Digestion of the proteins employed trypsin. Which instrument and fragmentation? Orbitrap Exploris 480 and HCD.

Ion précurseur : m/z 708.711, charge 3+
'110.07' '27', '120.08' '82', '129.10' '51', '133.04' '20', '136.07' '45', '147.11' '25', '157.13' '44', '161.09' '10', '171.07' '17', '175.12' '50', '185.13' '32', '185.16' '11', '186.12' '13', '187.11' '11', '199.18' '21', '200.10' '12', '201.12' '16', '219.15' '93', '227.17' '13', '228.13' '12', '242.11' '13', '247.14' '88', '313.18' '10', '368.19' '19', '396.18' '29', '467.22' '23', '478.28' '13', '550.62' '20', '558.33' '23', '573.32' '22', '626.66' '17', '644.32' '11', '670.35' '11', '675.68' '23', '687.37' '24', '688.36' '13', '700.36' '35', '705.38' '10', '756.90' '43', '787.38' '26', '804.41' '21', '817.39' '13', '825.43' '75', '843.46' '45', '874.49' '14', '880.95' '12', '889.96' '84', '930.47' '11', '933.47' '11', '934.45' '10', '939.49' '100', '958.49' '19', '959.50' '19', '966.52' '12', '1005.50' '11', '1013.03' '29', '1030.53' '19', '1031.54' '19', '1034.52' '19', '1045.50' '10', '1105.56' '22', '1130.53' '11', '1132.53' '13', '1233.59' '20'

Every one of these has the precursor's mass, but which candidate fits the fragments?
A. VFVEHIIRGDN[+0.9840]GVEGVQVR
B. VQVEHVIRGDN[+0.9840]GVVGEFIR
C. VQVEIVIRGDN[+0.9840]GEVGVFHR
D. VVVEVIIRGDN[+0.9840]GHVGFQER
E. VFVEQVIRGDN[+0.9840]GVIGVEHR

Option A.

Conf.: firm, 99%
What each peak is:
110.07,imm. H
120.08,imm. F
175.12,y1
199.18,internal-II-28
219.15,a2
227.17,internal-II
228.13,internal-VQ
247.14,b2
558.33,y5
626.66,y17^3
670.35,y6-17
675.68,y18^3
687.37,y6
700.36,y13^2
756.90,y14^2
825.43,y15^2
843.46,y8
880.95,y16-18^2
889.96,y16^2
939.49,y17^2
958.49,y9
959.50,y9 M+1
1013.03,y18^2
1130.53,y11